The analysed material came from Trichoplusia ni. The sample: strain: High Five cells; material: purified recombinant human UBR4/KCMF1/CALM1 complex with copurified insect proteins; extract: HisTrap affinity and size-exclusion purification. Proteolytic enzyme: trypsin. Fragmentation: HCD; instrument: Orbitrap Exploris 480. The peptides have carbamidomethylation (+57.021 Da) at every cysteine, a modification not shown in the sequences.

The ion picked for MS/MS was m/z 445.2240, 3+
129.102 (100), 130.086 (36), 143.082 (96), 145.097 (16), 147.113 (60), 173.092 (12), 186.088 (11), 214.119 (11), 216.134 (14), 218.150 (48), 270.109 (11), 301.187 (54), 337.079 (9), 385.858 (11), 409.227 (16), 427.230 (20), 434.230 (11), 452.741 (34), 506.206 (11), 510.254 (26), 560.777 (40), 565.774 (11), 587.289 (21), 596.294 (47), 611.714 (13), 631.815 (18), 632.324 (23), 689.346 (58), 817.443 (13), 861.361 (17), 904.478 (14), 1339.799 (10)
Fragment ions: 147.113: y1 +K, 218.150: y2 +A, 632.324: y6, 689.346: y7 +G, 817.443: y8 +K, 409.227: y8(2+), 904.478: y9 +S, 452.741: y9(2+), 510.254: y10(2+) +D, 560.777: y11(2+) +T, 596.294: y12(2+) +A, 631.815: y13(2+) +A, 143.082: b2 +AA, 214.119: b3 +A, 129.102: y1-H2O, 130.086: y1-NH3, 587.289: y12-H2O(2+), 145.097: int(AT-CO), 173.092: int(AT), 216.134: int(SK)
Interpretation: AAATDSKGDDALAK, secure
Modifications: none | Formula: C54H92N16O23 | Calculated monoisotopic mass: 1332.6521 Da | Matched intensity: 79% | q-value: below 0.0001 | Source protein: FACT complex subunit (LOC113504542, A0A7E5WQQ8) | Protein positions: 24-37 | Organism: Trichoplusia ni | Neutral mass: 1332.650 Da